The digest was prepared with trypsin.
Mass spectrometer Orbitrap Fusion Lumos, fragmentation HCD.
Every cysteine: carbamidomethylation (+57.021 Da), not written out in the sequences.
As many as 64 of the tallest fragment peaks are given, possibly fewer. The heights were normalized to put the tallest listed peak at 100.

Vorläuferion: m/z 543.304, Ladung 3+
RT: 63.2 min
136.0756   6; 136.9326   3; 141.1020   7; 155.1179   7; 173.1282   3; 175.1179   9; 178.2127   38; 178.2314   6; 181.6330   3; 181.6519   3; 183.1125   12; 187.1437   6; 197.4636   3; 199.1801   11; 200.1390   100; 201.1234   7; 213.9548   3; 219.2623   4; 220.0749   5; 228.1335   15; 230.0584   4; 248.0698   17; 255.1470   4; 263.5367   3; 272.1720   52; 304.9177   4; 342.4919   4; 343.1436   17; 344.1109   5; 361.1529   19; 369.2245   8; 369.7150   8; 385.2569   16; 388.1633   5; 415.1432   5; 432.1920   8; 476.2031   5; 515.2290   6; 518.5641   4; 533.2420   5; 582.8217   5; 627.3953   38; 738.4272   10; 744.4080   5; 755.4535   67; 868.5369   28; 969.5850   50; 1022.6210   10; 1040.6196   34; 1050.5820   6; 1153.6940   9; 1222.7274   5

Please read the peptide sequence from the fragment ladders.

The 3+ precursor ion, m/z 543.304, has neutral mass 1626.890 Da.

The y ladder begins at 19.018 (water plus a proton) and is read from the C-terminus:
y1 175.1179: +156.1001 = R
y2 272.1720: +97.0541 = P
y3 385.2569: +113.0849 = L/I
y(n) 627.3953: +242.1384 = a gap, perhaps E + L/I, or K + N
y(n) 755.4535: +128.0582 = Q
y(n) 868.5369: +113.0834 = L/I
y(n) 969.5850: +101.0481 = T
y(n) 1040.6196: +71.0346 = A
y(n) 1153.6940: +113.0744 = L/I
Remaining mass between the last y ion and MH+: 474.20 = residues not identified by this step

The b ladder begins at 1.007 (a proton) and is read from the N-terminus:
b2 228.1335: +227.1262 = a gap, perhaps A + R, or L/I + N, or Q + V
b3 388.1633: +160.0298 = C(+57.02)

The complement of y 1153.6940 lies 87.05 from b 388.1633: S

Partial sequence: <gap 227.1262>CSLATLQ<gap 242.1384>LPR. Read L as L or I.

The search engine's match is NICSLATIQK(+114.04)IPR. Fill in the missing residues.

Gap 227.1262 -> NI (227.127)
Gap 242.1384 -> K(+114.04) (242.138)
Peptide mass: 1626.888 Da (calculated).

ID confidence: confident, 99%
Marked peaks: 173.1282 = int SL-CO, 175.1179 = y1, 183.1125 = int SL-H2O, 200.1390 = a2, 201.1234 = int SL, 220.0749 = int CS-CO, 228.1335 = b2, 230.0584 = int CS-H2O, 248.0698 = int CS, 255.1470 = y2-NH3, 272.1720 = y2, 343.1436 = int ICS-H2O, 361.1529 = int ICS, 369.7150 = y5-NH3^2, 385.2569 = y3, 388.1633 = b3, 432.1920 = int CSLA, 627.3953 = y4, 738.4272 = y5-NH3, 755.4535 = y5, 868.5369 = y6, 969.5850 = y7, 1022.6210 = y8-H2O, 1040.6196 = y8, 1153.6940 = y9, 1222.7274 = y10-H2O